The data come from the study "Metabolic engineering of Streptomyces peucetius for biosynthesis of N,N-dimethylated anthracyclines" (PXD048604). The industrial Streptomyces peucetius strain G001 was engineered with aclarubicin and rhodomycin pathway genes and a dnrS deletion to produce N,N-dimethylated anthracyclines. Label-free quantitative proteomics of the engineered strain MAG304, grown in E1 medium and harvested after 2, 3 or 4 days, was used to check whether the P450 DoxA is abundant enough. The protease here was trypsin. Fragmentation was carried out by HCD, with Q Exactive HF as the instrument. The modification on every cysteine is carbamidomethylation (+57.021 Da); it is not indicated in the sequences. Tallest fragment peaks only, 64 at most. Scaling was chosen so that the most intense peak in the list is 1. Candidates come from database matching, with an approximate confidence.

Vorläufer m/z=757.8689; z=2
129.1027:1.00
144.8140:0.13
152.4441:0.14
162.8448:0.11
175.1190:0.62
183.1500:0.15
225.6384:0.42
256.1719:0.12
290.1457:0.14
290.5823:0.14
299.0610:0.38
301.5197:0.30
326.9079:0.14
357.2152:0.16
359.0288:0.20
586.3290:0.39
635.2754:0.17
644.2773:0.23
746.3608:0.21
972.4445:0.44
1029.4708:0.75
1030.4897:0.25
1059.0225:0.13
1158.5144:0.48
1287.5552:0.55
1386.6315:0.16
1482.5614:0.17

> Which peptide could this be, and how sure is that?
KVEEGPECPAKDR
Chance of being right: 0.99
Competing matches: none in contention

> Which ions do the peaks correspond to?
1029.4708: y9; 175.1190: y1; 1287.5552: y11; 1158.5144: y10; 972.4445: y8; 586.3290: y5; 644.2773: y11++; 746.3608: y6; 635.2754: y11-H2O++; 357.2152: b3; 1386.6315: y12; 290.1457: y2

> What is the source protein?
SPOR domain-containing protein (OGH68_09970, A0ABY6I7G7), residues 23 to 35.